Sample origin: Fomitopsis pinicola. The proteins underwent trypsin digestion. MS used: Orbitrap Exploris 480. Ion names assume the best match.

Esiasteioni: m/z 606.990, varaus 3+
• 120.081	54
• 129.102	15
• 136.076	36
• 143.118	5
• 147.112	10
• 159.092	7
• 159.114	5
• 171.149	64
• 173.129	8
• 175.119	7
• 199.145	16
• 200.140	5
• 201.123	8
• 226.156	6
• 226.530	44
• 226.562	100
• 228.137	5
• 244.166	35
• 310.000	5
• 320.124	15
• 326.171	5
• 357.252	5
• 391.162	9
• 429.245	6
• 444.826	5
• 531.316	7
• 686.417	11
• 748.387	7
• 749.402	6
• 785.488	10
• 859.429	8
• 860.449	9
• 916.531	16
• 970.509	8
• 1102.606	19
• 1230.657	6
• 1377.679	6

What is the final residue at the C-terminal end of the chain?
Lysine, K.

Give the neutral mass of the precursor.
It comes to 1817.948 Da, via (m/z − 1.00728) × 3.

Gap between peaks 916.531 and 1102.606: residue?
The match is tryptophan (W): gap 186.075, residue mass 186.079.

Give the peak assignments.
mz,ion
147.112,y1
244.166,y2
357.252,y3
686.417,y6
785.488,y7
916.531,y8
1102.606,y9
1230.657,y10
860.449,y15^2
199.145,b2
129.102,y1-H2O
226.156,y2-H2O
171.149,a2
320.124,internal GDF
391.162,internal GDFA
429.245,internal VSNK
120.081,F immonium
159.092,W immonium

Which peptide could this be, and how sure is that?
* VVGDFAQWMVSNKLPK, almost certain

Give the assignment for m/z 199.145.
The peak at m/z 199.145 comes from b2, that is, the first 2 residues (VV), charge 1+.

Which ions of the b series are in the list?
b2.